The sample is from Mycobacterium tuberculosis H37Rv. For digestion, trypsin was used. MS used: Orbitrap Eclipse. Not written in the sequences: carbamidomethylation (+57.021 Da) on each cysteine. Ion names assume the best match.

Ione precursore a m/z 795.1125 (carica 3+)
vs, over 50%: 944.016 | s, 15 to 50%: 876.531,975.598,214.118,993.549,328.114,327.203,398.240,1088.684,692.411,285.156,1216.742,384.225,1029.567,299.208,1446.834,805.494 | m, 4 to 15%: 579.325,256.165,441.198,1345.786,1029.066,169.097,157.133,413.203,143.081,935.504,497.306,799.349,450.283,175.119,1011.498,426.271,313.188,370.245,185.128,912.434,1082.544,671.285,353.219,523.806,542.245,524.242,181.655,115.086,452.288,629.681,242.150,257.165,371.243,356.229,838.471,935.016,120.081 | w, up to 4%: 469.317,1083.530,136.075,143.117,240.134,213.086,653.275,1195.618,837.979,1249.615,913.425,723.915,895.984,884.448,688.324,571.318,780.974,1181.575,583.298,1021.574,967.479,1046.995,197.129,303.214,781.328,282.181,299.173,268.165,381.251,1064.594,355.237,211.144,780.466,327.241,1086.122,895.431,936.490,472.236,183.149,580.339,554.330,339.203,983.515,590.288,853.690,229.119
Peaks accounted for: 115.086 a2 | 120.081 Imm-F | 143.081 b2 | 157.133 internal AI-CO | 175.119 y1 | 185.128 internal AI | 197.129 internal VP | 213.086 internal PD | 214.118 b3 | 229.119 internal DI | 242.150 internal QL | 256.165 internal AAI | 268.165 internal AVP | 299.208 a4 | 303.214 y2 | 327.203 b4 | 328.114 internal PDD | 355.237 internal AIAV | 370.245 a5 | 381.251 internal IAVP | 398.240 b5 | 441.198 internal PDDI | 450.283 y3 | 469.317 a6 | 497.306 b6 | 542.245 internal PDDIT | 579.325 y4 | 671.285 internal PDDITE | 692.411 y5 | 723.915 y12++ | 780.466 y13++ | 780.974 y13++ 13C | 805.494 y6 | 837.979 y14++ | 876.531 y7 | 935.016 y16-H2O++ | 935.504 y16-NH3++ | 944.016 y16++ | 975.598 y8 | 993.549 y17++ | 1029.066 y18++ | 1029.567 y18++ 13C | 1088.684 y9 | 1216.742 y10 | 1345.786 y11 | 1446.834 y12
Plausible peptides:
- AAAIAVPDDITEQLVAIIEFKR - high, 99%
Chemical formula: C108H179N27O33 | Calculated mass: 2382.3159 Da | Mass error: -0.1 ppm | Backbone bonds with an ion: 19 of 21 | Protein match: Long-chain-fatty-acid--AMP ligase FadD26 (fadD26, P9WQ43) | Location: 491-512 | Species: Mycobacterium tuberculosis